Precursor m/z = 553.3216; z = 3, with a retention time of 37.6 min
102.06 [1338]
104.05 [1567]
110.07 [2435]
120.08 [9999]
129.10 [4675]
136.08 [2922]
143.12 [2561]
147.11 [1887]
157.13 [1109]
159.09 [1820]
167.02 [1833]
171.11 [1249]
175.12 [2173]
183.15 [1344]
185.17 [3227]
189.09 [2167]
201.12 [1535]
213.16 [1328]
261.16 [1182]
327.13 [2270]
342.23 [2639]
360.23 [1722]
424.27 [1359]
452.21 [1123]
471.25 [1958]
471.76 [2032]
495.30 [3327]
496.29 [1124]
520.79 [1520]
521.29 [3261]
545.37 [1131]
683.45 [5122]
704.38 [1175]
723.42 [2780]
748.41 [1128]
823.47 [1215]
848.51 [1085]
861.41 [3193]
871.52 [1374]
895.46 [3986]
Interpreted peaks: 147.11: y1; 261.16: y3; 360.23: y4; 683.45: y7; 342.23: y7 2+; 871.52: y9; 129.10: y1-H2O; 189.09: a2; 102.06: E immonium
Top hit: SEGLTSVLSTPLIVGGK
P(correct): 0.90
Modifications: none | Elemental formula: C73H128N18O25 | Monoisotopic mass: 1656.9298 Da | Precursor error: +7.9 ppm | Matched intensity: 24% | Bond coverage: 5 of 16 | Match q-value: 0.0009 | From protein: GAF domain protein (DVU_0566, Q72EL2) | Location: 109-125 | Observed mass: 1656.943 Da

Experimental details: The study covers Nitratidesulfovibrio vulgaris str. Hildenborough and Methanococcus maripaludis S2. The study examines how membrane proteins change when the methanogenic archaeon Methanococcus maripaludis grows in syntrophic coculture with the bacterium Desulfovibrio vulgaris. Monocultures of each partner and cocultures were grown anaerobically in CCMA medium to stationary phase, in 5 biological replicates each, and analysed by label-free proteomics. Experimental condition: material: whole cells; medium: CCMA medium, anaerobic, 37 °C; time: stationary phase. enzyme=trypsin. The peptide ions were fragmented by HCD; the mass spectrometer was Orbitrap Exploris 480.